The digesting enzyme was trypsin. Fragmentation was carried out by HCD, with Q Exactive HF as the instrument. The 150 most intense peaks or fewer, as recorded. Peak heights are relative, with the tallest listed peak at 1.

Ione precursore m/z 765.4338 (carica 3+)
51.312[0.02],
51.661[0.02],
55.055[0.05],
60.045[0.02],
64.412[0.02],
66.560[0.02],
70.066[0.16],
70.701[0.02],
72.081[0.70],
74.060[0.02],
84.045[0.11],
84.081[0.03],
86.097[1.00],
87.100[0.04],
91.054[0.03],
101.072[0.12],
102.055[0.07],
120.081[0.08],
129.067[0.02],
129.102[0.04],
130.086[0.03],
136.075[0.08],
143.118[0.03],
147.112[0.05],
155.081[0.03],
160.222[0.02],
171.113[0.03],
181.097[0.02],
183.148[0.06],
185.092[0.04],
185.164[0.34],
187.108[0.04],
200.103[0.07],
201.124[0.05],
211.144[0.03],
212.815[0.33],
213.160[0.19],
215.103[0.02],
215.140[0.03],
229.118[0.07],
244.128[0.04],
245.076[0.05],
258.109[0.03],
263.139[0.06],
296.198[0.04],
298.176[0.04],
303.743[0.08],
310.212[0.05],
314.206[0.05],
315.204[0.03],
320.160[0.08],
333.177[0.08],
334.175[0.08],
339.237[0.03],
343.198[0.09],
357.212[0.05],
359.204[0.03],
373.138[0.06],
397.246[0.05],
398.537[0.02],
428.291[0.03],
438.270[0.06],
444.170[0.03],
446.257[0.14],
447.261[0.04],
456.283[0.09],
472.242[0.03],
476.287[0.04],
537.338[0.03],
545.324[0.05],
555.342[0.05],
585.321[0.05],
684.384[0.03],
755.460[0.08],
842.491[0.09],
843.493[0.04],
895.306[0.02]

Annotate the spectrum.
y1 at 147.112; y1++ at 74.060; y3 at 333.177; y4 at 446.257; y5 at 545.324; y7 at 755.460; y8 at 842.491; b2 at 213.160; b3 at 314.206; b5 at 456.283; b6 at 555.342; b7 at 684.384; y1-H2O at 129.102; y1-NH3 at 130.086; b3-H2O at 296.198; b5-H2O at 438.270; b6-H2O at 537.338; a2 at 185.164; AV-CO internal at 143.118; AV internal at 171.113; PI-CO internal at 183.148; SP internal at 185.092; VS internal at 187.108; AQ internal at 200.103; VE-CO internal at 201.124; PI internal at 211.144; LT internal at 215.140; VE internal at 229.118; TAA internal at 244.128; ED internal at 245.076; QE internal at 258.109; SPI internal at 298.176; PIV internal at 310.212; TAAV internal at 343.198; LTAA internal at 357.212; AQED internal at 444.170; Imm-S at 60.045; Imm-P at 70.066; Imm-V at 72.081; Imm-E-H2O at 84.045; Imm-K-NH3 at 84.081; Imm-L/I at 86.097; Imm-Q at 101.072; Imm-E at 102.055; Imm-L/I isotope at 87.100; y4 isotope at 447.261; y8 isotope at 843.493

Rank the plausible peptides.
VLTAAVELAQEDLVSPIVLGEK
Certainty: almost certain

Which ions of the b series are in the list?
b2, b3, b5, b6 and b7.

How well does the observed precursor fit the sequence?
Error +0.6 ppm vs. calculated m/z 765.4333.